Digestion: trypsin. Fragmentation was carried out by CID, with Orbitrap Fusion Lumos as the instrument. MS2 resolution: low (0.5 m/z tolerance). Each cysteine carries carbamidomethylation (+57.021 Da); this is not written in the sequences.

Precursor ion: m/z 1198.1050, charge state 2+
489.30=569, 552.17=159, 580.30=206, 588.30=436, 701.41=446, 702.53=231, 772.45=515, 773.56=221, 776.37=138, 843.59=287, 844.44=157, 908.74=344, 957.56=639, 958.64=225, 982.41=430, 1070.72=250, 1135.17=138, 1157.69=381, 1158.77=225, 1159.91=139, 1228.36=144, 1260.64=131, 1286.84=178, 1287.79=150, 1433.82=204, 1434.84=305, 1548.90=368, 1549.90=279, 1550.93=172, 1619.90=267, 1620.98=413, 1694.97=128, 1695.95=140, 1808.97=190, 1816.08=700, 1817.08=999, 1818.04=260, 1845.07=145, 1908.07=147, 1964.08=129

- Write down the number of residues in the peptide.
  The peptide has 22 residues.

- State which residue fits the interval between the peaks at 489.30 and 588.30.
  Gap of 99.00 observed, consistent with residue mass 99.07 for valine (V).

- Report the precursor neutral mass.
  Using (m/z − 1.00728) × 2, the mass is 2394.195 Da.

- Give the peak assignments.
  {"489.30": "y_4", "588.30": "y_5", "701.41": "y_6", "772.45": "y_7", "843.59": "y_8", "957.56": "y_9", "1070.72": "y_10", "1157.69": "y_11", "1286.84": "y_12", "1433.82": "y_13", "1548.90": "y_14", "1619.90": "y_15", "1816.08": "y_17", "908.74": "y_17 2+", "982.41": "y_18 2+", "580.30": "b_5", "776.37": "b_7", "1694.97": "b_16", "702.53": "y_6 M+1", "773.56": "y_7 M+1", "844.44": "y_8 M+1", "958.64": "y_9 M+1", "1158.77": "y_11 M+1", "1287.79": "y_12 M+1", "1549.90": "y_14 M+1", "1695.95": "b_16 M+1"}

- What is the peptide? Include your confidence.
  1) GEVFFPVADFESLNAALVEQGR (99%)